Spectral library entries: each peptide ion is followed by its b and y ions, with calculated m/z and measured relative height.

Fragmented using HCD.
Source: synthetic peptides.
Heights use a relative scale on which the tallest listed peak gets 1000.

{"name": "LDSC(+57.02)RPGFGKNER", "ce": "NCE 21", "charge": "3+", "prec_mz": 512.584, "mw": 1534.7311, "ions": [[175.119,30,"y1"],[229.118,240,"b2"],[302.164,10,"y5++"],[316.150,10,"b3"],[375.698,20,"y6++"],[418.204,20,"y3"],[452.735,30,"y8++"],[467.216,20,"b8++"],[530.786,20,"y9++"],[559.774,20,"b10++"],[603.321,20,"y5"],[610.801,90,"y10++"],[632.282,20,"b5"],[654.317,1000,"y11++"],[681.317,40,"b12++"],[711.831,640,"y12++"]]}

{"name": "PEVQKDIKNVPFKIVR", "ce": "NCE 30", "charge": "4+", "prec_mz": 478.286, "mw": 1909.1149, "ions": [[175.119,87,"y1"],[227.103,391,"b2"],[258.187,43,"y4++"],[274.187,130,"y2"],[326.171,87,"b3"],[349.179,261,"b6++"],[380.247,304,"y6++"],[387.271,565,"y3"],[405.264,1000,"y10+++"],[416.903,130,"b11+++"],[443.606,130,"y11+++"],[454.230,87,"b4"],[486.305,87,"y12+++"],[486.803,261,"y8++"],[515.366,391,"y4"],[546.319,87,"b14+++"],[550.851,478,"y9++"],[562.014,609,"y14+++"],[576.325,130,"b10++"],[582.325,87,"b5"],[605.028,565,"y15+++"],[607.393,217,"y10++"],[662.435,217,"y5"],[664.906,217,"y11++"],[697.352,304,"b6"],[698.385,174,"b12++"],[728.954,217,"y12++"],[759.488,565,"y6"]]}

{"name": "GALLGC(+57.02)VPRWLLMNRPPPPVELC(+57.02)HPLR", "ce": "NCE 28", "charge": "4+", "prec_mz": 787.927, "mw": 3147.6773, "ions": [[129.066,19,"b2"],[175.119,76,"y1"],[242.150,490,"b3"],[261.661,38,"y4++"],[288.203,19,"y2"],[355.234,76,"b4"],[385.256,151,"y3"],[398.218,57,"y6++"],[462.740,19,"y7++"],[522.315,113,"y4"],[579.985,113,"b15+++"],[612.340,38,"b11++"],[671.354,38,"b7"],[682.345,113,"y5"],[706.379,38,"y12++"],[784.430,38,"y13++"],[795.429,94,"y6"],[826.784,76,"y20+++"],[841.451,38,"y14++"],[859.807,57,"y21+++"],[869.474,57,"b15++"],[906.972,19,"y15++"],[913.150,113,"y22+++"],[924.472,94,"y7"],[932.157,1000,"y23+++"],[963.514,38,"y16++"],[966.527,19,"b17++"],[969.852,528,"y24+++"],[1007.547,94,"y25+++"],[1023.540,38,"y8"],[1113.114,57,"b20++"],[1120.593,38,"y9"],[1177.635,94,"b21++"],[1314.192,38,"b23++"],[1314.699,57,"y11"]]}

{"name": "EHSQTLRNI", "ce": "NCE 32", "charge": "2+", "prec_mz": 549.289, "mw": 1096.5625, "ions": [[246.145,20,"y2"],[267.109,560,"b2"],[354.141,60,"b3"],[402.246,100,"y3"],[426.720,20,"b7++"],[482.199,10,"b4"],[483.741,100,"b8++"],[484.767,240,"y8++"],[515.330,100,"y4"],[616.378,210,"y5"],[744.436,260,"y6"],[831.468,1000,"y7"]]}

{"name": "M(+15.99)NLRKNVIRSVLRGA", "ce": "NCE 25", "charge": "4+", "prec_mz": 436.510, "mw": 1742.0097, "ions": [[379.735,69,"y7++"],[416.262,1000,"y4"],[436.277,379,"y8++"],[456.956,172,"y12+++"],[485.811,241,"y9++"],[494.651,448,"y13+++"],[532.665,655,"y14+++"],[542.833,207,"y10++"],[606.880,34,"y11++"]]}